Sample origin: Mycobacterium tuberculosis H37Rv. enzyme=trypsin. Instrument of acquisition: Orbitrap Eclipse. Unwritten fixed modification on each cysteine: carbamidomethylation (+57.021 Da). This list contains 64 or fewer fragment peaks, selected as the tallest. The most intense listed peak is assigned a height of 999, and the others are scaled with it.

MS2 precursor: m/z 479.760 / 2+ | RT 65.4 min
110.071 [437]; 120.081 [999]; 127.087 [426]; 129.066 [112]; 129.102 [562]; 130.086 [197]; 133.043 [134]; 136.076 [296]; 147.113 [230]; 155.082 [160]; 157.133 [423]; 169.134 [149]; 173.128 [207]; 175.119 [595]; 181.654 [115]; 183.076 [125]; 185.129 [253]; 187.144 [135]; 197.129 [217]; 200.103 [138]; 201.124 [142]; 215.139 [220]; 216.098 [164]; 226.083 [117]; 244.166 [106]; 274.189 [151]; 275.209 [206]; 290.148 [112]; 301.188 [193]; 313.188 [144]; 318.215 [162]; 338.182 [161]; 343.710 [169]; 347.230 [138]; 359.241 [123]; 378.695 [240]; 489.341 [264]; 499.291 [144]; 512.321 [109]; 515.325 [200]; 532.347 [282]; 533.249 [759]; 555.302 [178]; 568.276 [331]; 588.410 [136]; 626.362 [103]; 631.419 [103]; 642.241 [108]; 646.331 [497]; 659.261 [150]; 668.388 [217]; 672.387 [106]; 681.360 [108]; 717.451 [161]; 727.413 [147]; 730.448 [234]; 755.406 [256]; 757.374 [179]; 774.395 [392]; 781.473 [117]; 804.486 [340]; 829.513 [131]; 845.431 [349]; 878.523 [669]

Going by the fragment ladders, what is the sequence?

The precursor at m/z 479.760, charge 2+, has a neutral mass of 957.505 Da.

y fragments, read from the C-terminus, starting with one water and one proton (19.018):
y1 175.119: +156.101 = R
y2 290.148: +115.029 = D
y4 533.249: +243.101 = a gap (could be D + Q, or E + N, or G + W, in either order)
y5 646.331: +113.082 = L/I
y6 774.395: +128.064 = Q
y7 845.431: +71.036 = A
Spacing between the final y ion and MH+: 113.08 = L/I

b series from the N-terminal end, starting value H+ (1.007):
b2 185.129: +184.122 = a gap (could be A + L/I, in either order)
b3 313.188: +128.059 = Q

Result: LAQL[243.101 Da]DR, incomplete where a mass is shown. Any L could be I.

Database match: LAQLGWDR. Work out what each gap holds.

243.101: GW, 243.101 by calculation
Whole peptide: calculated 957.503 Da, measured 957.505.

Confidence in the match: 0.99
Peak annotations:
157.133: a2
175.119: y1
185.129: b2
290.148: y2
313.188: b3
378.695: y6-H2O++
533.249: y4
646.331: y5
757.374: y6-NH3
774.395: y6
845.431: y7
Probably co-isolated: AQGACTITVHPLLGSHVR (4+), giving b2 200.103, y2 274.189, y5 555.302, y6 668.388, y7 781.473, y8 878.523